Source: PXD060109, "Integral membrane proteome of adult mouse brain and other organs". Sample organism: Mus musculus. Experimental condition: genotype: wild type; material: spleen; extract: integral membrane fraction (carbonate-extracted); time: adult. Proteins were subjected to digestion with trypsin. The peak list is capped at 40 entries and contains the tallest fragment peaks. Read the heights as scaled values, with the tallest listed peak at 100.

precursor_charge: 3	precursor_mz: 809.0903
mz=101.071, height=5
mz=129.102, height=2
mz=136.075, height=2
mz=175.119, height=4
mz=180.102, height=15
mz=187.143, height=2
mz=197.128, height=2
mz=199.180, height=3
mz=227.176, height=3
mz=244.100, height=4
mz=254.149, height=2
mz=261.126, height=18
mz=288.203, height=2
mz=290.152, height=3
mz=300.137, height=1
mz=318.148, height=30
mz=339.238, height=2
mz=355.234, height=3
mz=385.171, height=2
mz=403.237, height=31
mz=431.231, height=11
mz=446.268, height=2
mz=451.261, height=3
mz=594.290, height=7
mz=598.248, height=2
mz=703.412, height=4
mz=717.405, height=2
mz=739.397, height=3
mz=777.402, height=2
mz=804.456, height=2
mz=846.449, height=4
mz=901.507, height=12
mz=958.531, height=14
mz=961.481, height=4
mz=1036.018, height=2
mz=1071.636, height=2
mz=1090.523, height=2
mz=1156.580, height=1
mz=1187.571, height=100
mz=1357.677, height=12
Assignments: [(958.531, "y10"), (901.507, "y9"), (101.071, "imm Q"), (175.119, "y1"), (703.412, "y7"), (451.261, "y9++"), (227.176, "b2"), (739.397, "b7"), (355.234, "b3"), (199.180, "a2"), (804.456, "y8"), (1036.018, "y22++"), (446.268, "y4"), (288.203, "y2"), (1156.580, "y24++")]
Leading candidate: LLQPGTEPDSGTGTLGPTGSLGTLR (confidence 0.99)
PTMs: none | Elemental formula: C103H173N29O38 | Calculated mass: 2424.2496 Da | Precursor error: -0.2 ppm | Share of listed intensity explained: 19% | Cleavages seen: 11 of 24 | Organism: Mus musculus | Residues the ladder does not order: P4-E7, P8-L15, G19-L21, G22-T23
Probable second peptide in the scan: IM[Oxidation]GIPEDEQMGLLR/2 at m/z 809.40, with b2 261.126, b3 318.148, b4 431.231, y6 717.405, y7 846.449, y8 961.481, y9 1090.523, y10 1187.571, y12 1357.677